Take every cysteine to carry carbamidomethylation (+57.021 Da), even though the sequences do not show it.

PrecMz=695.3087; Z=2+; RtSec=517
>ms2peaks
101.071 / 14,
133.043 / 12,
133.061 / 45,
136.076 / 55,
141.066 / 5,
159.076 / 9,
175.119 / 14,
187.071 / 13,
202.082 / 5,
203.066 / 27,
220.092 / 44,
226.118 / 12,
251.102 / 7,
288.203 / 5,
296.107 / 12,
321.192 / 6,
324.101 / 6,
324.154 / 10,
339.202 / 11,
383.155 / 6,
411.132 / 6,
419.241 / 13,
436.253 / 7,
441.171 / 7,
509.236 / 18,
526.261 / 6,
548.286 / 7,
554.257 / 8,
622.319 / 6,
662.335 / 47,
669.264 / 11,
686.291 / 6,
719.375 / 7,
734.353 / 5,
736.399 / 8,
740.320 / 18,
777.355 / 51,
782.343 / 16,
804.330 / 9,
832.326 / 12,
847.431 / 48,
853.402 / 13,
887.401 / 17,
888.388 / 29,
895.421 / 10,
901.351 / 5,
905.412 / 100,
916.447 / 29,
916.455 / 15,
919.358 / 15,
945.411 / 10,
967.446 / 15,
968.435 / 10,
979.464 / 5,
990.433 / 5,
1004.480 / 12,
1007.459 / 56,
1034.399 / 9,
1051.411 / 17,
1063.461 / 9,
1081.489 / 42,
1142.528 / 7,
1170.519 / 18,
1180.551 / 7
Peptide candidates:
#1 LPQPPEGQCYSN | 99%
Monoisotopic mass: 1388.6031 Da
Precursor neutral mass: 1388.603 Da
Order taken from the database: L1-Q3, P5-G7
Explained peaks: 133.061 y1 | 220.092 y2 | 383.155 y3 | 1051.411 y9 | 339.202 b3 | 436.253 b4 | 719.375 b7 | 847.431 b8 | 1007.459 b9 | 1170.519 b10 | 202.082 y2-H2O | 203.066 y2-NH3 | 321.192 b3-H2O | 990.433 b9-NH3 | 979.464 a9 | 1142.528 a10 | 324.154 internal-PPE | 411.132 internal-CYS | 509.236 internal-PPEGQ | 669.264 internal-PPEGQC | 101.071 imm(Q) | 133.043 imm(C(cam)) | 136.076 imm(Y)

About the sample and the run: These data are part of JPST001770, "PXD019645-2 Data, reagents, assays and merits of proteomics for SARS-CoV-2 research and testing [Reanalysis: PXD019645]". The peptides result from digestion with trypsin. The measurements were made on Orbitrap Fusion Lumos.